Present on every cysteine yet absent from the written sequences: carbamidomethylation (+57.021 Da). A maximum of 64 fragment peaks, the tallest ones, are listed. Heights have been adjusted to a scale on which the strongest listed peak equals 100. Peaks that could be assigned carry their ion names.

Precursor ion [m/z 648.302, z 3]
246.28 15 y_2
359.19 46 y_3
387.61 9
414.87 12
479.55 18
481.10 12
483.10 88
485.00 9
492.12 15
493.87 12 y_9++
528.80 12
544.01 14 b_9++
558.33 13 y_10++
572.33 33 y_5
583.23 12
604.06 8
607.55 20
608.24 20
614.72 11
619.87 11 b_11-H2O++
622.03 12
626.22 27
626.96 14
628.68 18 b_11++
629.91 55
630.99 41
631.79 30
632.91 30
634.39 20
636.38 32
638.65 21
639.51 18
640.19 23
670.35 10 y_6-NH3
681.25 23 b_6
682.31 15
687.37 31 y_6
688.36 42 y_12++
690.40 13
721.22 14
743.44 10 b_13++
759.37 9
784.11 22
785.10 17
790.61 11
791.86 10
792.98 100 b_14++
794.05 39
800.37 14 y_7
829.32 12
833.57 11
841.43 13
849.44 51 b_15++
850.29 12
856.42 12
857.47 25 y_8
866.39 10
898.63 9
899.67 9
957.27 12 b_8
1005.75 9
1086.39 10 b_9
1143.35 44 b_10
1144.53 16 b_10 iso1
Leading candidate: ASM[+15.9949]DM[+15.9949]IFEEGLDNVIAR [99%]
PTMs: oxidation on M3 and oxidation on M5; Bond coverage: 11 of 16; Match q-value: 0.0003; Protein: alanine--glyoxylate transaminase (KP509_09G093100, A0A8T2U6I7); Position in protein: 261-277; Observed mass: 1941.884 Da; Order taken from the database: A1-M5, A16-R17

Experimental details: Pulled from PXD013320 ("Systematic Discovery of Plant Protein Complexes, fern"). The biological material was derived from Ceratopteris richardii. Sample details: run type: fraction series; material: frond extract; extract: native extract, size exclusion chromatography. Enzymatic digestion was performed using trypsin. The mass spectrometer was Orbitrap Fusion. Fragment tolerance: 0.5 m/z.